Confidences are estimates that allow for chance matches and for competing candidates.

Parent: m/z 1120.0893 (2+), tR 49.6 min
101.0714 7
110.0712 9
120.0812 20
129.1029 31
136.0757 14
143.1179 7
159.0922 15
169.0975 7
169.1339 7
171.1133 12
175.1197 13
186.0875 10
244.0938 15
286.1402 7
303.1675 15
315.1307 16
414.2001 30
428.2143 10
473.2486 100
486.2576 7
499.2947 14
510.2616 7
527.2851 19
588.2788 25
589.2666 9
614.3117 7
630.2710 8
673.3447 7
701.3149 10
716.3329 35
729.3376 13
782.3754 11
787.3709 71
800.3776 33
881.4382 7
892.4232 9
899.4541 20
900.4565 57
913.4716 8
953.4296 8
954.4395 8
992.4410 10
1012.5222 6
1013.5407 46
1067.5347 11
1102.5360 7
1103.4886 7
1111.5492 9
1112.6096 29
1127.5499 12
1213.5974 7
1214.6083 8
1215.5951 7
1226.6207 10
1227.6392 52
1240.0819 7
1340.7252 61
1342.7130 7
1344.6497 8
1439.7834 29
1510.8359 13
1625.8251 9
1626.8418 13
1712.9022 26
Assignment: VADQISDAVLDVLLAQDPNSR (firm, 99%)
Precursor mass error: +6.6 ppm
Explained intensity: 75%
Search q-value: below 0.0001
Source protein: S-adenosylmethionine synthase (metK, Q729A3)
Taxon: Nitratidesulfovibrio vulgaris
Neutral mass: 2238.164 Da
Annotated peaks:
101.0714: Imm-Q
143.1179: a2
171.1133: b2
175.1197: y1
244.0938: internal DQ
286.1402: b3
315.1307: internal ADQ
414.2001: b4
428.2143: internal ADQI
473.2486: y4
510.2616: b5-NH3
527.2851: b5
588.2788: y5
614.3117: b6
716.3329: y6
729.3376: b7
782.3754: b8-H2O
787.3709: y7
800.3776: b8
881.4382: b9-H2O
899.4541: b9
900.4565: y8
913.4716: y17++
1012.5222: b10
1013.5407: y9
1111.5492: precursor-NH3++
1112.6096: y10
1127.5499: b11
1226.6207: b12
1227.6392: y11
1340.7252: y12
1439.7834: y13
1510.8359: y14
1625.8251: y15
1626.8418: y15 iso1
1712.9022: y16

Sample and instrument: The study covers Nitratidesulfovibrio vulgaris str. Hildenborough and Methanococcus maripaludis S2. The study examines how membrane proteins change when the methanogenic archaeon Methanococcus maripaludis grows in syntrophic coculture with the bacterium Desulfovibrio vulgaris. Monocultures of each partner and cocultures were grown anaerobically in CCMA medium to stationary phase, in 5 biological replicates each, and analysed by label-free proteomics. Conditions of this sample: material: whole cells; medium: CCMA medium, anaerobic, 37 °C; time: stationary phase. Protease: trypsin. Spectra were recorded on Orbitrap Exploris 480 using HCD fragmentation.